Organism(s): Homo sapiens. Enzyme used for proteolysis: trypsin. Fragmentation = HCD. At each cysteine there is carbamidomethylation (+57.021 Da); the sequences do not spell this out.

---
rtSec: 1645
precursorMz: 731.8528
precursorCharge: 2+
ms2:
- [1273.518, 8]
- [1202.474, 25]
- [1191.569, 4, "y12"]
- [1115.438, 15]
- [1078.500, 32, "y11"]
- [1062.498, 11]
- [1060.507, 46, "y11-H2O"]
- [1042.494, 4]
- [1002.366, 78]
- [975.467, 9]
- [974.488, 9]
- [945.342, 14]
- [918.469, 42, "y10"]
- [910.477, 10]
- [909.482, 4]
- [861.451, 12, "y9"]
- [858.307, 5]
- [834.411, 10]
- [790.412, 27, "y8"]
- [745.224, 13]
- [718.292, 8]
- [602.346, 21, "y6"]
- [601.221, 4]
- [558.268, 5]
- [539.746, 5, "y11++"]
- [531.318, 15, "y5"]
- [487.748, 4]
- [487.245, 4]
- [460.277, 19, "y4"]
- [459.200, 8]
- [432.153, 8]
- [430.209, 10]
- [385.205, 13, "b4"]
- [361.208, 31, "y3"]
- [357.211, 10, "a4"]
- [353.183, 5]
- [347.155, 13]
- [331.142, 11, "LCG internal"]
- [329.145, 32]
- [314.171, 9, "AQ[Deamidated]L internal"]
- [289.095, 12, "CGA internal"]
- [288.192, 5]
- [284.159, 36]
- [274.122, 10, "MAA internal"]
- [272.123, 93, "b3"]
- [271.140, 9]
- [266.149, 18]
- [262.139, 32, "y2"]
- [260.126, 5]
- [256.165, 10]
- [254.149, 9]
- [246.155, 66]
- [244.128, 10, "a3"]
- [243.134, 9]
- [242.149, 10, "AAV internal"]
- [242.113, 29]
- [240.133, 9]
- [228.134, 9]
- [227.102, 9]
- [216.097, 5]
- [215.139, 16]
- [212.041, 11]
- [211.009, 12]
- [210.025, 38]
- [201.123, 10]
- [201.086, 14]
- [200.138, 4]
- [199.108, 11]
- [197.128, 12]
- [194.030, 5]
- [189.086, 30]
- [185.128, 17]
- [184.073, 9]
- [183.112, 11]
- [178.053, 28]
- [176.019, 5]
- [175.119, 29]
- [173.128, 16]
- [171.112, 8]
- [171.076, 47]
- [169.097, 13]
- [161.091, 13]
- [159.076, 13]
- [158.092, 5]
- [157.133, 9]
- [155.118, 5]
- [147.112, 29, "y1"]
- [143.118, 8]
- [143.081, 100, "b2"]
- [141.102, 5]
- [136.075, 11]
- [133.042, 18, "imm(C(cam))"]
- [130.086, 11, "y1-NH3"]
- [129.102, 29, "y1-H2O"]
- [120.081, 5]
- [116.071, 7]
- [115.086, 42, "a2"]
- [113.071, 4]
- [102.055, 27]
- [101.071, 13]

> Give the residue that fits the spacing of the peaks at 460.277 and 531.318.
Subtraction gives 71.041, which matches the residue mass of alanine (A) (71.037).

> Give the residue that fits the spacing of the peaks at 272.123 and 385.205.
The step is 113.082; leucine or isoleucine (L/I) has residue mass 113.084 and matches it.

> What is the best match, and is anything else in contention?
AAQ[Deamidated]LCGAGMAAVVDK (99%)

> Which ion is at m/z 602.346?
Peak at m/z 602.346, assigned y6: the last 6 residues (AAVVDK), charge 1+.

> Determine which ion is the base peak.
m/z 143.081 = b2; the first 2 residues (AA), charge 1+.

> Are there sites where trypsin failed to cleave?
Zero.